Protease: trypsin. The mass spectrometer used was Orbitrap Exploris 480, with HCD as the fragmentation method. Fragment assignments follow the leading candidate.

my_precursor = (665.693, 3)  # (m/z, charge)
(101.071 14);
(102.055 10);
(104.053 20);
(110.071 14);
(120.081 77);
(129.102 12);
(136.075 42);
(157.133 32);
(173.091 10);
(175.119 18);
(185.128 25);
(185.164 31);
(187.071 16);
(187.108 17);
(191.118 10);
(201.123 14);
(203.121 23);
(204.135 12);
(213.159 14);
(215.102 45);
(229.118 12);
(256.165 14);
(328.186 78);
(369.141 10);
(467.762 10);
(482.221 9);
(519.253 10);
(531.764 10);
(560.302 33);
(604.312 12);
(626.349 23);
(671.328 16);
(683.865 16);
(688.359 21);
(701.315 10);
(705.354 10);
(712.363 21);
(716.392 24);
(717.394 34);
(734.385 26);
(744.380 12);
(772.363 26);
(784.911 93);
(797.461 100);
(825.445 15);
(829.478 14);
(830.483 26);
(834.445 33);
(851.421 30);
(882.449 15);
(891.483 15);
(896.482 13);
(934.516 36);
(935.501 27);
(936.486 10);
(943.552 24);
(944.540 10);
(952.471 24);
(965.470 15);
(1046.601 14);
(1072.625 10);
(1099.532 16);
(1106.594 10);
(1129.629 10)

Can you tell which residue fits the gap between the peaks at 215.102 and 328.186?
gap=113.084; residue=leucine or isoleucine (L/I); residue mass=113.084

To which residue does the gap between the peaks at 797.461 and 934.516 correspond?
The match is histidine (H): gap 137.055, residue mass 137.059.

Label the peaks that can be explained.
797.461 y7, 784.911 y14 2+, 328.186 b3, 120.081 F immonium, 215.102 b2, 934.516 y8, 834.445 y15 2+, 185.164 internal LV-CO, 734.385 y13 2+, 626.349 y11 2+, 175.119 y1, 187.108 a2, 683.865 y12 2+, 825.445 y15-H2O 2+, 201.123 internal VT, 110.071 H immonium, 213.159 internal LV, 101.071 Q immonium, 744.380 b7, 229.118 internal DL, 705.354 b13 2+, 467.762 y8 2+

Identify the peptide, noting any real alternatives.
VDLVTTDGFLHPNAVLQR
Probability: 99%
Further peaks fit a co-eluting peptide: ALAAQGAELAFTYQGDALGK (3+, m/z 665.68): 185.128 b2, 204.135 y2, 256.165 b3, 560.302 y6, 688.359 y7, 712.363 b8, 851.421 y8, 896.482 b10, 952.471 y9, 1099.532 y10